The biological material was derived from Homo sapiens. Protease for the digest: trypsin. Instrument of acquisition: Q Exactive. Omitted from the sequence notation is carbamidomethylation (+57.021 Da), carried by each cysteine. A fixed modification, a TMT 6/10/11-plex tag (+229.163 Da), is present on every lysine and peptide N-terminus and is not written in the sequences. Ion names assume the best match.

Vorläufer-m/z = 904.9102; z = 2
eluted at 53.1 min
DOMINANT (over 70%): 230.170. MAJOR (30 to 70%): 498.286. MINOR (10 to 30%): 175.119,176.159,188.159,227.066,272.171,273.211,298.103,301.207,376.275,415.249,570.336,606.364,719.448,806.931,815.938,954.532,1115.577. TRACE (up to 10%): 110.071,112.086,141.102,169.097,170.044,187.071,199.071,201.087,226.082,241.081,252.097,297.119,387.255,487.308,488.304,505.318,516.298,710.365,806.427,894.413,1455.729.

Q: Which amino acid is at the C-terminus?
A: Lysine, written K.

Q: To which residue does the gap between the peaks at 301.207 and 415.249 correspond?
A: The match is asparagine (N): gap 114.042, residue mass 114.043.

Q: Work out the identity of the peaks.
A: 230.170 cleaved tag, 273.211 a1, 301.207 b1, 376.275 y1, 387.255 a2, 415.249 b2, 487.308 y2-H2O, 498.286 b3-H3PO4, 505.318 y2, 606.364 y3, 710.365 b5-H3PO4, 719.448 y4, 1115.577 y8-H3PO4

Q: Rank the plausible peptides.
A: ANT(+79.97)PDS(+79.97)DITEK
Reliability: 99%

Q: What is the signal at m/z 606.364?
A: Ion y3 is the peak at m/z 606.364: the last 3 residues (TEK), charge 1+.

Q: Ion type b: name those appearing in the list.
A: b1 and b2.

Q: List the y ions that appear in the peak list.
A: y1, y2, y3 and y4.

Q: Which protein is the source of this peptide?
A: SWI/SNF-related matrix-associated actin-dependent regulator of chromatin subfamily A containing DEAD/H box 1 (SMARCAD1, Q9H4L7), residues 52 to 62.